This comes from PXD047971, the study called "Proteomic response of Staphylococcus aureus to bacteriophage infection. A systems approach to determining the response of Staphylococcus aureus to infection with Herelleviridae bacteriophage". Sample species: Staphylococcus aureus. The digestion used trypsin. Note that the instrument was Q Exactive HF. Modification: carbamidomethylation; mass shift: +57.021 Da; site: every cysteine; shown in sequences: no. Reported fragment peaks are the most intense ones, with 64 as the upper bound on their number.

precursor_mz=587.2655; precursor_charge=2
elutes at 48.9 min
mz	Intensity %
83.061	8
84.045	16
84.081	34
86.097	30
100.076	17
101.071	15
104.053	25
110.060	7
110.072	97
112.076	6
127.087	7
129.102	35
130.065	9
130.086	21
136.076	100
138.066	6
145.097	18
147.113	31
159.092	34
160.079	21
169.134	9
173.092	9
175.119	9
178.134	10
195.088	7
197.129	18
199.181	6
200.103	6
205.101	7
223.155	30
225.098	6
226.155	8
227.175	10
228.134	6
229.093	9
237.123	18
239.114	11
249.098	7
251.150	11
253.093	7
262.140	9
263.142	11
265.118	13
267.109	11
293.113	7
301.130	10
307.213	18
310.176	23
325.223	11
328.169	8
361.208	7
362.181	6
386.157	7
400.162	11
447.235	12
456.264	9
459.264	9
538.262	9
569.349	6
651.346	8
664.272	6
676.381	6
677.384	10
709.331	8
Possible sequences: {"ATYEFDHYK": 0.98}
Modifications: none; Chemical formula: C55H72N12O17; Error: +2.2 ppm; Explained intensity: 43%; Backbone bonds with an ion: 5 of 8; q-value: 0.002; Neutral mass: 1172.516 Da; Residues the ladder does not order: A1-T2, Y3-E4, F5-D6
Ion assignments:
y1 147.113
y2 310.176
y3 447.235
y5 709.331
b2 173.092
y1-18 129.102
y1-17 130.086
a2 145.097
FDH internal 400.162
imm. E-18 84.045
imm. K-17 84.081
imm. H 110.072
imm. Y 136.076